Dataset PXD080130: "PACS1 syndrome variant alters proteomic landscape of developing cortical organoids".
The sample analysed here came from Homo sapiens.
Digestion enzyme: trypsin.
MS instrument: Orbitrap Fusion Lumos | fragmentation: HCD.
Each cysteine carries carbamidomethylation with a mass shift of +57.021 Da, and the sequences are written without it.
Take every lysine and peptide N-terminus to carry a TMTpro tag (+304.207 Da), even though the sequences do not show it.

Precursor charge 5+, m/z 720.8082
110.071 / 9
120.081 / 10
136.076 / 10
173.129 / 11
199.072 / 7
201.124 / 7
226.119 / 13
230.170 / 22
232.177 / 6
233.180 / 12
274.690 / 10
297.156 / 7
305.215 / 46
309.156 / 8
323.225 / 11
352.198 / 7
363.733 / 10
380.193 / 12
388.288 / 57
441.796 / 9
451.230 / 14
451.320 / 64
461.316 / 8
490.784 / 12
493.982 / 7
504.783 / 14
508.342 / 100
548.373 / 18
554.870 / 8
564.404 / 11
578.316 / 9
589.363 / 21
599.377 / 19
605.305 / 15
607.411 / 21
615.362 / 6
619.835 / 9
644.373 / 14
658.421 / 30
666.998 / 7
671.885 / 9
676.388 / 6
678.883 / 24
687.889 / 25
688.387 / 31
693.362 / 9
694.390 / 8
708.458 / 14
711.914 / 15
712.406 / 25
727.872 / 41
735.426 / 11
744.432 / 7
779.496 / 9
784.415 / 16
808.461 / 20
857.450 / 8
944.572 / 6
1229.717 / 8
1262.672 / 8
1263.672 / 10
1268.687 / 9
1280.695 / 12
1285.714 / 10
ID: RPVS[Phospho]AIFTESIQPQKPGPGAAATVGK
Match probability: 0.99
Alternative assignments: none close
Cleavages seen: 11 of 25
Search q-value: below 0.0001
From protein: Uncharacterized protein KIAA1671 (KIAA1671, Q9BY89)
Location: 241-266
Matched peaks: {"451.320": "y1", "508.342": "y2", "607.411": "y3", "708.458": "y4", "779.496": "y5", "1229.717": "y11", "615.362": "y11^2", "461.316": "b1", "504.783": "b6^2", "578.316": "b7^2", "693.362": "b9^2", "857.450": "b12^2", "363.733": "b4-98^2", "619.835": "b8-18^2", "644.373": "b9-98^2", "687.889": "b10-98^2", "727.872": "b10-18^2", "744.432": "b11-98^2", "784.415": "b11-18^2", "808.461": "b12-98^2", "173.129": "SI-28 internal", "201.124": "SI internal", "226.119": "QP internal", "297.156": "PGAA internal", "309.156": "PGPG internal", "380.193": "PGPGA internal", "451.230": "PGPGAA internal", "658.421": "PQK internal", "120.081": "imm. F", "305.215": "cleaved tag", "688.387": "b10-98^2 M+1"}